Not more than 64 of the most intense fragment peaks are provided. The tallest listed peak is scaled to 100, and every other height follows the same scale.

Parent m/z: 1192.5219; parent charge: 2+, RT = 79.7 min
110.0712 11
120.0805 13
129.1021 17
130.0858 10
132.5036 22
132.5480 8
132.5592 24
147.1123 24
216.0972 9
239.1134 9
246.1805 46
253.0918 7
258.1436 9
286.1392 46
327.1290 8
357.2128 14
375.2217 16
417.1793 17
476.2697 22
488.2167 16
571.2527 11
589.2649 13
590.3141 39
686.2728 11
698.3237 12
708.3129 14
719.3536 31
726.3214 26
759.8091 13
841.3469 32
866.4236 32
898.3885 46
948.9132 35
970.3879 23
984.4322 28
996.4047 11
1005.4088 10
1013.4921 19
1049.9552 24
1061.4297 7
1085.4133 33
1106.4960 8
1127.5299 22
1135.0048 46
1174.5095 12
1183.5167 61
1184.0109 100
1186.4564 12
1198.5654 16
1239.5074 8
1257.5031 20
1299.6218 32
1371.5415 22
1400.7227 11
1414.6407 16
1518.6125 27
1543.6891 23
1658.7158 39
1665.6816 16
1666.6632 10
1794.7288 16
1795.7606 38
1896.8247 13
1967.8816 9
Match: DGLMATHDEDTANFFENTEVK (0.99)
Modifications: none
Precursor mass error: +0.8 ppm
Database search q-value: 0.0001
Precursor neutral mass: 2383.029 Da
Stretches of unproven order: none
Peaks accounted for: 110.0712 immonium H, 120.0805 immonium F, 129.1021 y1-H2O+, 130.0858 y1-NH3+, 147.1123 y1+, 216.0972 int. NT, 239.1134 int. TH, 246.1805 y2+, 253.0918 int. HD, 258.1436 a3+, 286.1392 b3+, 357.2128 y3-H2O+, 375.2217 y3+, 417.1793 b4+, 476.2697 y4+, 488.2167 b5+, 571.2527 b6-H2O+, 589.2649 b6+, 590.3141 y5+, 686.2728 b13++, 698.3237 a7+, 708.3129 b7-H2O+, 719.3536 y6+, 726.3214 b7+, 759.8091 b14++, 841.3469 b8+, 866.4236 y7+, 898.3885 y15++, 948.9132 y16++, 970.3879 b9+, 984.4322 y17++, 996.4047 b18-H2O++, 1005.4088 b18++, 1013.4921 y8+, 1049.9552 y18++, 1061.4297 b19-NH3++, 1085.4133 b10+, 1106.4960 y19++, 1127.5299 y9+, 1135.0048 y20++, 1183.5167 p-H2O++, 1184.0109 p-NH3++, 1186.4564 b11+, 1198.5654 y10+, 1257.5031 b12+, 1299.6218 y11+, 1371.5415 b13+, 1414.6407 y12+, 1518.6125 b14+, 1543.6891 y13+, 1658.7158 y14+, 1665.6816 b15+, 1794.7288 b16+, 1795.7606 y15+, 1896.8247 y16+

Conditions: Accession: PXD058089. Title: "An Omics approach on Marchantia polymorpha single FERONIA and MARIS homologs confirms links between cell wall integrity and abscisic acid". Organism: Marchantia polymorpha. Recorded for this sample: run type: fraction series; material: thallus with rhizoids; pooled conditions: Tak-1, Tak-2, Mpfer-1, Mpmri-1; extract: strong cation exchange fractionation; fraction: SCX fraction 5. Proteins were digested with trypsin. Precursors were fragmented using HCD; instrument: Q Exactive Plus.